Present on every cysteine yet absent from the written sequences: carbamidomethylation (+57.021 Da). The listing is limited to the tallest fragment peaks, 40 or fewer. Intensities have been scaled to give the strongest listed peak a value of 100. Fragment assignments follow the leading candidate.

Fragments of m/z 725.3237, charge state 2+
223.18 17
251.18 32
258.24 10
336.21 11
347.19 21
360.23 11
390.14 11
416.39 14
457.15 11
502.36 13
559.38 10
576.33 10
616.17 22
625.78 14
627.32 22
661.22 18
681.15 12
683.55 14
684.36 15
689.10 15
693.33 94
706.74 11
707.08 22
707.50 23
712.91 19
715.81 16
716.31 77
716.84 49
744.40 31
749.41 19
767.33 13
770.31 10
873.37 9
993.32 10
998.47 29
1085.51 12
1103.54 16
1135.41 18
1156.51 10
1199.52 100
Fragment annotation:
  457.15 y3 +YM(+15.99)K
  770.31 y6 +SPE
  998.47 y8 +PM
  1085.51 y9 +S
  1199.52 y10 +N
  251.18 b2 +HI
  767.33 b7
  1156.51 b10 +PEY
  347.19 b3-H2O
  749.41 b7-H2O
  223.18 a2
  716.31 prec-H2O^2+
Proposed sequence: HINSPMSPEYM(+15.99)K (prob. 0.99)
Monoisotopic mass: 1448.6428 Da
Precursor error: -6.9 ppm
Bonds covered: 7 of 11
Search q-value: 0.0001
Observed mass: 1448.633 Da

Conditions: Species sampled: Prymnesium parvum. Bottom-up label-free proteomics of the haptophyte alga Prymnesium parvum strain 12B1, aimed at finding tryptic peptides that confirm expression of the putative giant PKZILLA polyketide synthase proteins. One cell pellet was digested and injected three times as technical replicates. The sample: strain: 12B1; material: lyophilized cell pellet; extract: tryptic peptides (urea/SDS lysate). Digestion protease: trypsin. These are CID spectra acquired on Orbitrap Fusion. Fragment masses are of low resolution, good to about 0.5 m/z.